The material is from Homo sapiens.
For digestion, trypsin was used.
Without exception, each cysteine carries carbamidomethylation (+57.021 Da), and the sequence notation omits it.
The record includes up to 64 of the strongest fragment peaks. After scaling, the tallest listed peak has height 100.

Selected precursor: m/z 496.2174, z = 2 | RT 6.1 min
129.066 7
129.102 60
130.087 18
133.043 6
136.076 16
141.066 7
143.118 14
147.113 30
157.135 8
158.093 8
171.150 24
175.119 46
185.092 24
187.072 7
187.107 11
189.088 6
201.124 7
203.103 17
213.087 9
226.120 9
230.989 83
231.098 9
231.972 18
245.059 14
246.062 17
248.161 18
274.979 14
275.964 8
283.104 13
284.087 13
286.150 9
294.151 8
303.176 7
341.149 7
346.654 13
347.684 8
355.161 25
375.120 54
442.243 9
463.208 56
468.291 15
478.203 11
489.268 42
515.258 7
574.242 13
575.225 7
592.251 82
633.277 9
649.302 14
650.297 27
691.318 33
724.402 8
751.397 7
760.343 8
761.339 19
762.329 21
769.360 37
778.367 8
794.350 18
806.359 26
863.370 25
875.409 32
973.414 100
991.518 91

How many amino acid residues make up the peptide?
It has 8 residues.

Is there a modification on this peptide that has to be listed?
No modification to report.

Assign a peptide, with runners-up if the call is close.
QGDVECQR
Probability correct: 99%

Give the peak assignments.
| m/z | ion |
|---|---|
| 133.043 | imm. C(cam) |
| 158.093 | a_2+ |
| 175.119 | y_1+ |
| 283.104 | b_3-H2O+ |
| 284.087 | b_3-NH3+ |
| 286.150 | y_2-NH3+ |
| 303.176 | y_2+ |
| 463.208 | y_3+ |
| 574.242 | y_4-H2O+ |
| 575.225 | y_4-NH3+ |
| 592.251 | y_4+ |
| 691.318 | y_5+ |
| 863.370 | y_7+ |

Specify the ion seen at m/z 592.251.
Peak m/z 592.251 -> y_4+: the last 4 residues (ECQR), charge 1+.